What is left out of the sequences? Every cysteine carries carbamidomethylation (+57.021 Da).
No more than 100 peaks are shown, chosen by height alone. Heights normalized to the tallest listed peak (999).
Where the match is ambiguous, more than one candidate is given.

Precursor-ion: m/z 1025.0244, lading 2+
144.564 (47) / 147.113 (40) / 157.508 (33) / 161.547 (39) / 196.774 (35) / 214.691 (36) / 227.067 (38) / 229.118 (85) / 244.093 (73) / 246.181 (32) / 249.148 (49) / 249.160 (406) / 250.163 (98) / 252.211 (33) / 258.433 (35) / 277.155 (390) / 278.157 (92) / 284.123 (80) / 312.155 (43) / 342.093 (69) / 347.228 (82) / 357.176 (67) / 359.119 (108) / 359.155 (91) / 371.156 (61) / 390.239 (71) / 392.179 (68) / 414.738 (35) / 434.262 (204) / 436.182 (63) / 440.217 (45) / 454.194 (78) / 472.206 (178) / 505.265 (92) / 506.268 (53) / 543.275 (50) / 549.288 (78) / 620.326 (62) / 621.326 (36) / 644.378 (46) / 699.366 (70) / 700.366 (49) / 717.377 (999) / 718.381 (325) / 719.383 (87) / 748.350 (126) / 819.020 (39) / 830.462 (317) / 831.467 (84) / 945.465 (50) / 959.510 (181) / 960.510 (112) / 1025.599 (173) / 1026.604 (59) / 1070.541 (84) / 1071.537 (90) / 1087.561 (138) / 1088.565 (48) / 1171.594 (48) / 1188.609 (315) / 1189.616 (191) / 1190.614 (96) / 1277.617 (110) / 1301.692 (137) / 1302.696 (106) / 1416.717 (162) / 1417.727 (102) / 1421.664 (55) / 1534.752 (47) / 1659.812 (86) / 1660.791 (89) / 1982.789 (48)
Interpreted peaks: 717.377 y7, 249.160 a2, 277.155 b2, 718.381 y7 iso1, 830.462 y8, 1188.609 y11, 434.262 y4, 1189.616 y11 iso1, 959.510 y9, 472.206 int. LDQD, 1416.717 y13, 1087.561 y10, 1301.692 y12, 748.350 b6, 960.510 y9 iso1, 359.119 int. DQD, 1302.696 y12 iso1, 1417.727 y13 iso1, 250.163 a2 iso1, 1190.614 y11 iso2, 505.265 b4, 278.157 b2 iso1, 359.155 int. TQE, 1071.537 y10-NH3 iso1, 719.383 y7 iso2, 1659.812 y15, 229.118 int. LD, 1070.541 y10-NH3, 831.467 y8 iso1, 347.228 y3, 284.123 int. PAD, 549.288 y5, 244.093 int. DQ, 390.239 b3, 699.366 y7-H2O, 392.179 int. YLD, 357.176 int. LDQ, 620.326 y6, 371.156 int. PADS, 506.268 b4 iso1, 700.366 y7-H2O iso1, 1088.565 y10 iso1, 147.113 y1, 621.326 y6 iso1, 246.181 y2
Top candidate: LYLDQDLTQELPADSTVK
Estimated probability: 0.99
Mods: none
Error: +1.4 ppm
Intensity explained: 81%
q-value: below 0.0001
Residues the ladder does not order: L1-Y2

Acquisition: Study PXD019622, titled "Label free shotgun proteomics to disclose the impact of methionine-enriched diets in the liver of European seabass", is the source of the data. This sample is of Dicentrarchus labrax origin. Recorded for this sample: material: liver; time: 85 days of feeding. Digestion was done with trypsin. Measurements were performed with Q Exactive as the instrument.